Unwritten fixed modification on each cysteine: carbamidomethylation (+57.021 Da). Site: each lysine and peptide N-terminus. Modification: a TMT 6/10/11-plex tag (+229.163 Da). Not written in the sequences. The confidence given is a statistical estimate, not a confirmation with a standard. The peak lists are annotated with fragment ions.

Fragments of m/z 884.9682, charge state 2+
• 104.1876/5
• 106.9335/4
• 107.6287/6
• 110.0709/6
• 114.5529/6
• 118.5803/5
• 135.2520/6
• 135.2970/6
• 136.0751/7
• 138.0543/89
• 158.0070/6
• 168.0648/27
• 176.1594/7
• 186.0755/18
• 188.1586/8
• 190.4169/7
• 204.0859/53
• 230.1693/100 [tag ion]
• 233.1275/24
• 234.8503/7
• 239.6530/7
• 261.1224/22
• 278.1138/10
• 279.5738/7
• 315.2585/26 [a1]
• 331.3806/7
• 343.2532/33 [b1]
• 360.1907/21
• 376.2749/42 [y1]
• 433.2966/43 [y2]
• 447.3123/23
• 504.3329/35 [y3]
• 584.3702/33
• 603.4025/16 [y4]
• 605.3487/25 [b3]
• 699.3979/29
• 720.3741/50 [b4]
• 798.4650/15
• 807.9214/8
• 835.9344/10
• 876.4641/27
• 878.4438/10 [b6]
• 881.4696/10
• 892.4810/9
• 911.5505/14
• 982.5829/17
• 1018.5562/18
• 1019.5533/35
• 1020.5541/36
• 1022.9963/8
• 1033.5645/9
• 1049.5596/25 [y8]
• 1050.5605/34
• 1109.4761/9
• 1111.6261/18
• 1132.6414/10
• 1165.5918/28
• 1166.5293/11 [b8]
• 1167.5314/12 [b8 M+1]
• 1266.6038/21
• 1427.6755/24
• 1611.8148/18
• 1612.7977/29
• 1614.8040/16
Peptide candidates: {"IFDDGTCQVAGK": "almost certain, 99%"}
Formula: C71[13C]8H127N17[15N]2O24S
Precursor mass error: -0.7 ppm
Share of listed intensity explained: 33%
Cleavages seen: 8 of 11
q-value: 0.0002
From protein: Choline transporter-like protein (SLC44A2, A0ABI8AKK4)
Location: 395-406
Taxon: Felis catus
Neutral mass: 1767.922 Da
Residues the ladder does not order: F2-D3, G5-T6, C7-Q8

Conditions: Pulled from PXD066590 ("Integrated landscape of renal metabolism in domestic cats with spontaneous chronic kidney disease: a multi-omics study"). This one is from Felis catus. Experimental condition: material: kidney cortex. Proteins were digested with trypsin. The mass spectrometer was Orbitrap Fusion Lumos.